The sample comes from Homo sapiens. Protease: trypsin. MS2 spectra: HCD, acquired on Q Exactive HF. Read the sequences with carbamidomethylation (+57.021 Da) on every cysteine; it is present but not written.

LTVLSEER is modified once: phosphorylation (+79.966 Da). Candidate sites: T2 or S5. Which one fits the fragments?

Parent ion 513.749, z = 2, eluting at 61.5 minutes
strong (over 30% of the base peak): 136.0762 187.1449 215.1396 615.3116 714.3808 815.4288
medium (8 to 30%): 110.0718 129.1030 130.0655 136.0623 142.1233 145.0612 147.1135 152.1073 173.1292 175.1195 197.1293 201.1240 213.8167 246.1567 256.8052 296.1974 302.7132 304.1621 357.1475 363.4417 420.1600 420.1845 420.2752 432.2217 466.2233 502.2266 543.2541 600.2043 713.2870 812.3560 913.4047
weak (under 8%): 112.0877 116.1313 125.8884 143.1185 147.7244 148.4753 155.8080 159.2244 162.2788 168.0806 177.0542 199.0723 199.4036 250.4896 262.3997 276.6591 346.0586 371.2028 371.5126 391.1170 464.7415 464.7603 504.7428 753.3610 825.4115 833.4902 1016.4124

Placement on S5 fits b2 at 215.1396, y4 at 600.2043 and y6 at 812.3560; placement on T2 does not. Result: site S5, LTVLS(+79.97)EER.

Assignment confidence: firm
Matched peaks: {"112.0877": "Imm-R-NH3", "173.1292": "int TV-CO", "175.1195": "y1", "187.1449": "a2", "197.1293": "b2-H2O", "201.1240": "int TV", "215.1396": "b2", "296.1974": "b3-H2O", "304.1621": "y2", "357.1475": "y5++", "464.7603": "parent-H3PO4++", "502.2266": "y4-H3PO4", "504.7428": "parent-H2O++", "600.2043": "y4", "615.3116": "y5-H3PO4", "713.2870": "y5", "714.3808": "y6-H3PO4", "812.3560": "y6", "815.4288": "y7-H3PO4", "913.4047": "y7"}